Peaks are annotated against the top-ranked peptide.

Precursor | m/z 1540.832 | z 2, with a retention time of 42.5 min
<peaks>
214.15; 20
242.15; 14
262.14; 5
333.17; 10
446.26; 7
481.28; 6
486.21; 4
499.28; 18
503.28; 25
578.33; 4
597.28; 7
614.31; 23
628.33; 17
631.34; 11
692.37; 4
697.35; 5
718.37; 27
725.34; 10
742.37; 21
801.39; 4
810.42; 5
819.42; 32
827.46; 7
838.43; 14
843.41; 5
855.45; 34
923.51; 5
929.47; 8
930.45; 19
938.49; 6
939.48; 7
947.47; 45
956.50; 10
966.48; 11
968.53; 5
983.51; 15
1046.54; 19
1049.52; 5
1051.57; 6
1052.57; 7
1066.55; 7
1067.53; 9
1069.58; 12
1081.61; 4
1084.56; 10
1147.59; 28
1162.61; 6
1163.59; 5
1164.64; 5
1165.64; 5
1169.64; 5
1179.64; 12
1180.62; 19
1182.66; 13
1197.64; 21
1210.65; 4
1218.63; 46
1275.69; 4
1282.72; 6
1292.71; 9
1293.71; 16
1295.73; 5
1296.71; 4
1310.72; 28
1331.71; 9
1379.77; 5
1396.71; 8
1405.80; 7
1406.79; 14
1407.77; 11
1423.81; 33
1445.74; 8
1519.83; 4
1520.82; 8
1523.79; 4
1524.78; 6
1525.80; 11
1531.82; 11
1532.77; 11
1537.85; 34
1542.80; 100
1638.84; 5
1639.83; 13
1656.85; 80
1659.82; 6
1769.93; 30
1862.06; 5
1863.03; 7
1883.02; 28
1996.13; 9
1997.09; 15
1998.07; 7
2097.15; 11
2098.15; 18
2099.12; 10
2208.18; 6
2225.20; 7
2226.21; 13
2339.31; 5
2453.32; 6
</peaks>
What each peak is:
262.14 y2+ +DK
333.17 y3+ +A
446.26 y4+ +L
503.28 y5+ +G
631.34 y6+ +Q
718.37 y7+ +S
819.42 y8+ +T
947.47 y9+ +Q
1046.54 y10+ +V
1147.59 y11+ +T
1218.63 y12+ +A
1331.71 y13+ +I
1445.74 y14+ +N
1542.80 y15+ +P
1656.85 y16+ +N
1769.93 y17+ +I
1883.02 y18+ +L
2097.15 y20+ +TL
2225.20 y21+ +Q
1169.64 y22++ +I
614.31 y6-NH3+
929.47 y9-H2O+
930.45 y9-NH3+
1524.78 y15-H2O+
1638.84 y16-H2O+
1639.83 y16-NH3+
2208.18 y21-NH3+
725.34 b6-H2O+
838.43 b7-H2O+
966.48 b8-H2O+
1067.53 b9-H2O+
1180.62 b10-H2O+
1293.71 b11-H2O+
1406.79 b12-H2O+
1407.77 b12-NH3+
1520.82 b13-H2O+
1531.82 precursor-H2O++
214.15 int. IQ-CO
242.15 int. IQ
1525.80 y15-H2O+ 13C
2098.15 y20+ 13C
2226.21 y21+ 13C
Peptide call: (+58.01)-ALKEENIQTLLINPNIATVQTSQGLADK
ID confidence: possible
Other contenders: ALK(+58.01)EENIQTLLINPNIATVQTSQGLADK (unlikely)

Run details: organism=Homo sapiens. The sample: strain: HepG2; material: cell lysate; genotype: stable expression of FLAG-tagged CAD; treatment: pull-down with bait FLAG-CAD; extract: anti-FLAG M2 affinity purification, on-bead tryptic digest. The peptides result from digestion with trypsin. Spectra from Q Exactive, fragmentation method HCD.